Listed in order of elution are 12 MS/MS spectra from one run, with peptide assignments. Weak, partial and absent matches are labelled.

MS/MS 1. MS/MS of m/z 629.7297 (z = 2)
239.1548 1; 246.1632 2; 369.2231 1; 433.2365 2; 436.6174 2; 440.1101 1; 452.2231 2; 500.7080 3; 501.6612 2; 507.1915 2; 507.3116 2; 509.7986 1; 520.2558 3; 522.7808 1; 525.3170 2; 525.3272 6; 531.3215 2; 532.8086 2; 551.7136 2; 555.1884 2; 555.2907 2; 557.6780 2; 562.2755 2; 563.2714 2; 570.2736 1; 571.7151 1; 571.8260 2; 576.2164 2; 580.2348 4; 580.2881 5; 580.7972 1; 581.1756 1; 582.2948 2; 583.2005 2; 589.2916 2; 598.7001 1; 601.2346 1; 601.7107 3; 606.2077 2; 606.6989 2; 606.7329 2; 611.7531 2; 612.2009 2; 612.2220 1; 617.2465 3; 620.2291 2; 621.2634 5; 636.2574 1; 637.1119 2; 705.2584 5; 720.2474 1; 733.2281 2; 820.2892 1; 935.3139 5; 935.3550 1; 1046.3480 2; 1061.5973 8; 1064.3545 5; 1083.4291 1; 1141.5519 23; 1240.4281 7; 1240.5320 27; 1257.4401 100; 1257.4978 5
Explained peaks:
m/z 935.31: y7
m/z 1064.35: y8
m/z 705.26: y5
m/z 1046.35: y8-H2O
m/z 820.29: y6
Rank 1: GHEDDSY(ph)EAR (confidence 90%)
Formula: C47H68N15O24P; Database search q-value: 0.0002; Species: Homo sapiens; Order taken from the database: G1-H2, S6-R10

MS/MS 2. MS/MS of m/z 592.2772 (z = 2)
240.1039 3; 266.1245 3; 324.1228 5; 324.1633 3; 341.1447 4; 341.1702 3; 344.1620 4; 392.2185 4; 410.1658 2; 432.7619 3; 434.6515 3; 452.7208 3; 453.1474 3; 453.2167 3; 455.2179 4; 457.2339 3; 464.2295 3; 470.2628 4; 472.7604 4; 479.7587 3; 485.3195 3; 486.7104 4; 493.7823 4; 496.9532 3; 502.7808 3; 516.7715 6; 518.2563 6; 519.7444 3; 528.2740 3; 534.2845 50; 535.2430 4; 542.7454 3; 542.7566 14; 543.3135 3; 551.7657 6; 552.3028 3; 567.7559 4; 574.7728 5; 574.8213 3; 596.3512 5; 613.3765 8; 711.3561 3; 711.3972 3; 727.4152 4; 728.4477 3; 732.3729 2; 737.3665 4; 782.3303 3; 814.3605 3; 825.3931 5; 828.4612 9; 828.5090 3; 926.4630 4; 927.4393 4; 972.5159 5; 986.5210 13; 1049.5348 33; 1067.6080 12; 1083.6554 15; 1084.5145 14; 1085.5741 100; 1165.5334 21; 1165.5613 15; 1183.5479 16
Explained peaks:
m/z 1183.55: p
m/z 828.46: y7-H3PO4
m/z 613.38: y5-H3PO4
m/z 825.39: y6
m/z 926.46: y7
m/z 727.42: y6-H3PO4
m/z 455.22: y7-NH3++
m/z 341.14: b3-H2O
m/z 485.32: y4-H3PO4
m/z 711.36: y5
Rank 1: EQTNQS(ph)LRK (confidence 90%)
Formula: C44H79N16O20P; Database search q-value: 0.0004; Species: Homo sapiens; Order taken from the database: E1-Q2, Q5-K9

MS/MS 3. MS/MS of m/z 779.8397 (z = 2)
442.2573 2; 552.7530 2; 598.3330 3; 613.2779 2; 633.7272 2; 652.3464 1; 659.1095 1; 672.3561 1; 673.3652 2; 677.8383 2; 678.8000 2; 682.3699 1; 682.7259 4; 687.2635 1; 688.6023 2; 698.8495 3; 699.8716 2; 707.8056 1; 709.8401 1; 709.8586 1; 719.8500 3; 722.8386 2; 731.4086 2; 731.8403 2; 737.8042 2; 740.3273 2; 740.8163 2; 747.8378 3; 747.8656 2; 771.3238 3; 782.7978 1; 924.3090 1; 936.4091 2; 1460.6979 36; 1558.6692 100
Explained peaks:
m/z 1558.67: p
m/z 771.32: p-NH3++
m/z 747.84: p-CH4SO++
m/z 442.26: b3
m/z 936.41: y7
m/z 672.36: y5
Rank 1: RRET(ph)PS(ph)PRPM(ox)R (confidence 90%)
Formula: C56H101N23O23P2S; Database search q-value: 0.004; Species: Homo sapiens; Order taken from the database: R1-E3, P5-S6, P7-R11

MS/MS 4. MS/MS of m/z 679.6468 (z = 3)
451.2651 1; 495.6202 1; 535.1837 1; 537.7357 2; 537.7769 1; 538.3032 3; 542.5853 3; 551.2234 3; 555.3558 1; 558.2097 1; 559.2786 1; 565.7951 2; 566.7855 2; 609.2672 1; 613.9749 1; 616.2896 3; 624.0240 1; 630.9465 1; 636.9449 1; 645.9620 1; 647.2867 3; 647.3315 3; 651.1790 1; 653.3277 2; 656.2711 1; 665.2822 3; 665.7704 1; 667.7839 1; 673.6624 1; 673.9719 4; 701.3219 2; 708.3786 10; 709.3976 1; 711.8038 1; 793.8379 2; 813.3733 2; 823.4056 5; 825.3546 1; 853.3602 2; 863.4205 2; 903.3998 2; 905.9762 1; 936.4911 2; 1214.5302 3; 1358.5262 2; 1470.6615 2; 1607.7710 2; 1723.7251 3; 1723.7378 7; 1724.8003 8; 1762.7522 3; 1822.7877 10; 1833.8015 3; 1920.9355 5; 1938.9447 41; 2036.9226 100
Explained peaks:
m/z 2036.92: p
m/z 1822.79: y17
m/z 708.38: y7
m/z 1724.80: y17-H3PO4
m/z 823.41: y8
m/z 673.97: p-NH3+++
m/z 1214.53: b11
m/z 1723.73: y16
m/z 551.22: b10++
m/z 1762.75: b16
m/z 538.30: b5
m/z 665.28: b12++
m/z 616.29: b12-H3PO4++
m/z 1833.80: b17
m/z 565.80: y11++
m/z 813.37: y16-H3PO4++
m/z 853.36: y16-H2O++
m/z 793.84: y15++
m/z 701.32: y14-H3PO4++
m/z 903.40: y17-NH3++
m/z 936.49: y9
m/z 645.96: y18+++
m/z 451.27: b4
m/z 656.27: b12-H2O++
Rank 1: TLVHSS(ph)SDGHIDPQHAAGK (confidence 60%) / TLVHSSS(ph)DGHIDPQHAAGK (confidence 35%)
Positional isomers that this scan does not fully resolve.
Species: Homo sapiens

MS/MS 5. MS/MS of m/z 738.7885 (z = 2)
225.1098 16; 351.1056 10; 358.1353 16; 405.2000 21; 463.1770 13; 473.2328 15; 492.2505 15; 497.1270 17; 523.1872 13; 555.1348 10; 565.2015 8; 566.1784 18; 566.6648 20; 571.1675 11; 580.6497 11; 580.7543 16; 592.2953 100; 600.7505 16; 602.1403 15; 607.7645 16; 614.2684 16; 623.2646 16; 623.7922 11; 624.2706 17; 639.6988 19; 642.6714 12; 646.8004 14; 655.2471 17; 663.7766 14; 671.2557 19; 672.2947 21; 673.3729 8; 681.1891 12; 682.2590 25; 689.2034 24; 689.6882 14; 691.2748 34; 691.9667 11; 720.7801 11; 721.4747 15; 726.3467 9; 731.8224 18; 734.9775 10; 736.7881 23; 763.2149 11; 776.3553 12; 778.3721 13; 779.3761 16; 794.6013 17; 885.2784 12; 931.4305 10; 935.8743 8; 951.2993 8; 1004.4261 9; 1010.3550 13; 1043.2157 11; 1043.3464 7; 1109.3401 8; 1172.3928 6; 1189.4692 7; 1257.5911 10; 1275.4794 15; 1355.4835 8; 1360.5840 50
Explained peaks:
m/z 592.30: y6
m/z 358.14: b4-H3PO4
m/z 1275.48: y11
m/z 473.23: y5-H2O
m/z 778.37: y7
m/z 885.28: b7
m/z 681.19: b6-H2O
m/z 1004.43: y9-NH3
m/z 1043.35: b9
m/z 1172.39: b10
Rank 1: NSSS(ph)NEWTGETGK (confidence 50%) / NSS(ph)SNEWTGETGK (confidence 30%) / NS(ph)SSNEWTGETGK (confidence 15%)
Positional isomers that this scan does not fully resolve.
Species: Homo sapiens

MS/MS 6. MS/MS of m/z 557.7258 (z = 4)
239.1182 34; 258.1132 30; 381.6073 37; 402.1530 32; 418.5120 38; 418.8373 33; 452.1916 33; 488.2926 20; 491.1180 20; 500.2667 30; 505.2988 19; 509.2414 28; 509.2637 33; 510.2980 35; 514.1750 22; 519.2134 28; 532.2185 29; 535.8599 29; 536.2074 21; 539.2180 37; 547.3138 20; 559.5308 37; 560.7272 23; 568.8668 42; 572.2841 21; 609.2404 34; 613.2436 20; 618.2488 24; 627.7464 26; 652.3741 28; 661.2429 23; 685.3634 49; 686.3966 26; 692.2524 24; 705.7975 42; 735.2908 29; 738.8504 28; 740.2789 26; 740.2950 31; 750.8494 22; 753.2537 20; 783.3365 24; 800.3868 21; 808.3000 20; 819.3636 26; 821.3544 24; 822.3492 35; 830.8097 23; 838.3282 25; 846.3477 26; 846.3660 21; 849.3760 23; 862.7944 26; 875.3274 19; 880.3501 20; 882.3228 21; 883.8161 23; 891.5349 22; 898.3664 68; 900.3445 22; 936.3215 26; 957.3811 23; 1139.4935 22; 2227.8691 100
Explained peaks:
m/z 2227.87: p
m/z 239.12: b2
m/z 740.28: b12-H2O++
m/z 846.35: y6
m/z 936.32: b14++
m/z 838.33: y13-NH3++
m/z 618.25: y14+++
m/z 957.38: y7-H2O
m/z 560.73: b9-H2O++
m/z 536.21: b4
m/z 488.29: y4
Rank 1: THHC(cam)SEEKEDEDY(ph)MPIK (confidence 80%) / THHC(cam)S(ph)EEKEDEDYMPIK (confidence 5%)
Positional isomers that this scan does not fully resolve.
Species: Homo sapiens

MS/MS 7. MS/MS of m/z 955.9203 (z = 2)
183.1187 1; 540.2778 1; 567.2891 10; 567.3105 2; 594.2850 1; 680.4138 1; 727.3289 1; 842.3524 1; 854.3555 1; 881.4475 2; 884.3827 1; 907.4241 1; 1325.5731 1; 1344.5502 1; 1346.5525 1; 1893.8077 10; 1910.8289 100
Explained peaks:
m/z 1910.83: p
m/z 567.29: y5
m/z 881.45: y8
m/z 1344.55: b11
m/z 854.36: b14++
m/z 842.35: y14++
Rank 1: NLTEQNSY(ph)SNIPHEGK (confidence 75%) / NLTEQNS(ph)YSNIPHEGK (confidence 10%)
Positional isomers that this scan does not fully resolve.

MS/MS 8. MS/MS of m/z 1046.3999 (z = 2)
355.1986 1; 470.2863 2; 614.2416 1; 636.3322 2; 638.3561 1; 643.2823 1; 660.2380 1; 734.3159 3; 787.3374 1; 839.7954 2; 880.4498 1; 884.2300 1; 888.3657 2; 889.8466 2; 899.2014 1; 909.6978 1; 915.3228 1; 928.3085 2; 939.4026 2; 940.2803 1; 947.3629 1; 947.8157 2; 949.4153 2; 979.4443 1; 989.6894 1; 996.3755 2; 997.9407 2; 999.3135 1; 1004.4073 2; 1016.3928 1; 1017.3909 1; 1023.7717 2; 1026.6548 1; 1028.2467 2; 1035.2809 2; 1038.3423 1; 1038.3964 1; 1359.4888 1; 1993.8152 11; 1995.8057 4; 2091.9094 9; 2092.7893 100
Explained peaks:
m/z 734.32: y6
m/z 636.33: y6-H3PO4
m/z 355.20: y3-H2O
m/z 787.34: b8
m/z 880.45: y8-H3PO4
m/z 643.28: b6
m/z 947.36: b9
m/z 1017.39: b10-H3PO4 iso1
m/z 1016.39: b10-H3PO4
Rank 1: RENGEGGSC(cam)S(ph)PFPS(ph)PEPK (confidence 90%)
Formula: C80H124N24O36P2S; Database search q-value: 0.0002; Species: Homo sapiens; Order taken from the database: R1-G6, G7-S8, S10-F12, P13-K18

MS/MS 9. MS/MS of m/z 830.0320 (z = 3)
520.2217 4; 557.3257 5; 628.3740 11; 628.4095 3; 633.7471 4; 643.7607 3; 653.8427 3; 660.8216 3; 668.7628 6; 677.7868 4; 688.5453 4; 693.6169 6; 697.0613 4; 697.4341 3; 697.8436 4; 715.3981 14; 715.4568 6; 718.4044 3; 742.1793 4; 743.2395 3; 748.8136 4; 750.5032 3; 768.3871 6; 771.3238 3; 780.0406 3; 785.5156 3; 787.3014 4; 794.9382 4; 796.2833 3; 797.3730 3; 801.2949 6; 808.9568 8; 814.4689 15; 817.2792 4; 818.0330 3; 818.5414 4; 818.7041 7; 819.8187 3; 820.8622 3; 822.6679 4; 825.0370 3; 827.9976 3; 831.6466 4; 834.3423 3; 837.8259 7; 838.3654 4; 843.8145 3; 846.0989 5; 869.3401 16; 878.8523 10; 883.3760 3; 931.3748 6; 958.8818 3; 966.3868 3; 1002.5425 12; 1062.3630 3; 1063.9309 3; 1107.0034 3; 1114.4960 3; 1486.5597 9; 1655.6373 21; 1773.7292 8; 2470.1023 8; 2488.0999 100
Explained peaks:
m/z 2488.10: p
m/z 814.47: y8
m/z 715.40: y7
m/z 1002.54: y10
m/z 628.37: y6
m/z 878.85: b16-NH3++
m/z 1486.56: b13
m/z 1773.73: b16
m/z 837.83: b15++
m/z 557.33: y5
m/z 787.30: b14++
m/z 838.37: b16-H3PO4++
m/z 1063.93: b20-NH3++
m/z 1107.00: y21-NH3++
m/z 966.39: b18++
m/z 797.37: p-H3PO4+++
Rank 1: EEETKTSNGDLS(ph)DSTVSADPVVK (confidence 40%) / EEETKTS(ph)NGDLSDSTVSADPVVK (confidence 25%) / EEETKT(ph)SNGDLSDSTVSADPVVK (confidence 15%) / EEET(ph)KTSNGDLSDSTVSADPVVK (confidence 10%)
Positional isomers that this scan does not fully resolve.
Species: Homo sapiens

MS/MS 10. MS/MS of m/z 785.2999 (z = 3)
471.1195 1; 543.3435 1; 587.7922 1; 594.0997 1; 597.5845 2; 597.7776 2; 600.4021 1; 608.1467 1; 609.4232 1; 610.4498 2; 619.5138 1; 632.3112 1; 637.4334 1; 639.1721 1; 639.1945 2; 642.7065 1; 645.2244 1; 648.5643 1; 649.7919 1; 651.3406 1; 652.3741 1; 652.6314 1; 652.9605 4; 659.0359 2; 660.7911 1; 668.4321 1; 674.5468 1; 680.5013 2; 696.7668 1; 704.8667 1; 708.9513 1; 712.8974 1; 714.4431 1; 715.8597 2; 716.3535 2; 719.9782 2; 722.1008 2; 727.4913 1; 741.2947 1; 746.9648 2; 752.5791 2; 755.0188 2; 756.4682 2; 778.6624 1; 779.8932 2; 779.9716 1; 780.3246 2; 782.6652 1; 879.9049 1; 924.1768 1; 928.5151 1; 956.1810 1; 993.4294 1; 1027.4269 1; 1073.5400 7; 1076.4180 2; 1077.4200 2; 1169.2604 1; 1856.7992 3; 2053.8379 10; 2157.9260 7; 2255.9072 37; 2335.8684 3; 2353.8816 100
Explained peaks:
m/z 2353.88: p
m/z 2053.84: y17-H3PO4
m/z 1073.54: y9
m/z 1076.42: y17++
m/z 715.86: y12++
m/z 924.18: b7
m/z 651.34: y11++
m/z 1027.43: y17-H3PO4++
Rank 1: SDS(ph)ES(ph)EEEDLPVGEEVC(cam)KR (confidence 55%)

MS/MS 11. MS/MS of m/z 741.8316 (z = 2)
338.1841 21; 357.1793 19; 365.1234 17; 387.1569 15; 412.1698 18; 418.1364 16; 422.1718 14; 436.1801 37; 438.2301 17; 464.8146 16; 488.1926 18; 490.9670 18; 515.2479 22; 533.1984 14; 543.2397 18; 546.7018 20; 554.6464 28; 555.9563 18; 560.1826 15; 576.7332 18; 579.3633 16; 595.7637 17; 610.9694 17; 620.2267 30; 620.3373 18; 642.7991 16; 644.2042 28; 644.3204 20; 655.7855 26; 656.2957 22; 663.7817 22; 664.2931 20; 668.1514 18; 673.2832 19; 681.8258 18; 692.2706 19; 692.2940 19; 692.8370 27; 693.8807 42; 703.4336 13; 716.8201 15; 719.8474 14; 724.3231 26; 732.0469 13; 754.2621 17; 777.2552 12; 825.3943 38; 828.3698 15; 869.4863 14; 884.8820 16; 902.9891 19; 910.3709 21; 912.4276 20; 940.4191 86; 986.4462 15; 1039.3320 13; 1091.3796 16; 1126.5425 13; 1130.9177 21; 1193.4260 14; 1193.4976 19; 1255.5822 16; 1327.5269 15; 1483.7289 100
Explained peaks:
m/z 940.42: y8
m/z 825.39: y7
m/z 515.25: a6
m/z 663.78: y12++
m/z 338.18: y2
m/z 357.18: b4
m/z 692.29: y13++
m/z 543.24: b6
m/z 828.37: b9
Rank 1: VGAEDADGIDMAYR (confidence 99%)
Formula: C61H95N17O24S; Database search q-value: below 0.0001; Species: Homo sapiens; Order taken from the database: A3-E4, D5-A6, G8-I9, D10-A12, Y13-R14

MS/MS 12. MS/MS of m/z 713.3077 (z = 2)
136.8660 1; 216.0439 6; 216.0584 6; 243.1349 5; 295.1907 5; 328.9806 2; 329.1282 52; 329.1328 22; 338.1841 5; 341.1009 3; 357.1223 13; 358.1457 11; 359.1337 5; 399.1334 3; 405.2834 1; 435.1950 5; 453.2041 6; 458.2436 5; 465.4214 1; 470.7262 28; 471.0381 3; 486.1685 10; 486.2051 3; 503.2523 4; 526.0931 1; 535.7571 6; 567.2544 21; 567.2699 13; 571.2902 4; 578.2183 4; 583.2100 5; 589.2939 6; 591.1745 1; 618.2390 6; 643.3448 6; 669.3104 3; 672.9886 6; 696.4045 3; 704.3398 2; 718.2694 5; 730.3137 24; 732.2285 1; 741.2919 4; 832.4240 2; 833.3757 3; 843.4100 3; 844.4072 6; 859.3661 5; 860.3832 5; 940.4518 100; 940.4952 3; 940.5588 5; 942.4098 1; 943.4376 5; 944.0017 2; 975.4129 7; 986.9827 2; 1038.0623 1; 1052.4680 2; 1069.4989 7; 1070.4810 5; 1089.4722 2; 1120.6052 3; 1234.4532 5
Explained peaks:
m/z 940.45: y7
m/z 329.13: a2
m/z 470.73: y7++
m/z 730.31: y5
m/z 567.25: y4
m/z 357.12: b2
m/z 486.17: b3
m/z 1069.50: y8
m/z 453.20: y3
m/z 216.04: a1
m/z 338.18: y2
m/z 243.13: internal LE
m/z 435.20: y3-H2O
m/z 859.37: b6
m/z 1234.45: b9-NH3
m/z 583.21: b4
m/z 503.25: internal EPLY
m/z 843.41: y6
m/z 1052.47: y8-NH3
Rank 1: Y(ph)LEPLYNDYR (confidence 99%)
Formula: C63H89N14O22P; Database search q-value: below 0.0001; Species: Homo sapiens; Order taken from the database: Y1-L2, Y9-R10

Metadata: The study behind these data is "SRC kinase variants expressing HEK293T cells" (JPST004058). Sample species: Homo sapiens. Recorded for this sample: strain: HEK293T; material: cell lysate; extract: TiO2 phosphopeptide enrichment. Protein cleavage by trypsin.